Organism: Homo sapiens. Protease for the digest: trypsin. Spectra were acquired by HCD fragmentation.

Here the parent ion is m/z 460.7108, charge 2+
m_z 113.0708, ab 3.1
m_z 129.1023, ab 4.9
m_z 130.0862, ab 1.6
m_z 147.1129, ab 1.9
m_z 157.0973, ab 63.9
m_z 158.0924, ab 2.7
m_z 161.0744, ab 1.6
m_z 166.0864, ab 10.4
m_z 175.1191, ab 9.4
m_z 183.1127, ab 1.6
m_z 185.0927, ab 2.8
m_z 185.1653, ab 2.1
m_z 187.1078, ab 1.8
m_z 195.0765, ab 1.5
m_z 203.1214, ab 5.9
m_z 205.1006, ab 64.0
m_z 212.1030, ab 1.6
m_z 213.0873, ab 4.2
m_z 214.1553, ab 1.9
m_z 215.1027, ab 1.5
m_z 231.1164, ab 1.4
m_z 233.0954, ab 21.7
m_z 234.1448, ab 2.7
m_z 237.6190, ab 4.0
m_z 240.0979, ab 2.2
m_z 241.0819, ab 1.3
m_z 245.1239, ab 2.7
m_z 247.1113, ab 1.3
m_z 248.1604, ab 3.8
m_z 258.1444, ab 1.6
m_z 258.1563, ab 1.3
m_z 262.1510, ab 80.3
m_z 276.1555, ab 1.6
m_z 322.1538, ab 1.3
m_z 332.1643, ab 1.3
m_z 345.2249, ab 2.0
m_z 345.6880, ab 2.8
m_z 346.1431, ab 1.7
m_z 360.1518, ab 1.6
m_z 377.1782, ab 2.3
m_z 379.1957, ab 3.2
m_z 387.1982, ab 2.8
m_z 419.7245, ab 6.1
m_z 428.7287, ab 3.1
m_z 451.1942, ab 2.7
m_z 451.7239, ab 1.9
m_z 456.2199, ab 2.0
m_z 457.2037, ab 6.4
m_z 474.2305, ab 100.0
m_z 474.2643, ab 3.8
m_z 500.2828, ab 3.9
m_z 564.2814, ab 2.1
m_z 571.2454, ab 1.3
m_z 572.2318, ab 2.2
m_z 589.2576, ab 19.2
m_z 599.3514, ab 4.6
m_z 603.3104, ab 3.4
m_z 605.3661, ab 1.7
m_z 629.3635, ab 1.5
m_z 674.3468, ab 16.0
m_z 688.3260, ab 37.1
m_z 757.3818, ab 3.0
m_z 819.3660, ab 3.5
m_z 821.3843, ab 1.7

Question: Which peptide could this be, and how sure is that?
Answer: TMVDPN[Deamidated]SR
Match confidence: 0.99

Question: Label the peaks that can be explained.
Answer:
- y4, 474.2305
- y2, 262.1510
- a2, 205.1006
- y6, 688.3260
- b2, 233.0954
- y5, 589.2576
- y1, 175.1191
- y4-NH3, 457.2037
- int. MV-CO, 203.1214
- int. DP, 213.0873
- y4(2+), 237.6190
- y7, 819.3660
- int. DP-CO, 185.0927
- y1-NH3, 158.0924
- y2-NH3, 245.1239
- y3, 377.1782
- y5-NH3, 572.2318
- y4-H2O, 456.2199
- int. VD-CO, 187.1078
- int. MVD, 346.1431
- y3-NH3, 360.1518
- int. VD, 215.1027
- int. MV, 231.1164
- y5-H2O, 571.2454
- b3, 332.1643

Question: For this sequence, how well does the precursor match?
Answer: m/z calculated: 460.7107. Resulting error: +0.1 ppm.

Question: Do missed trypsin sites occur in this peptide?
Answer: Missed cleavages: none.

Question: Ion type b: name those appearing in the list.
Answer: b2 and b3.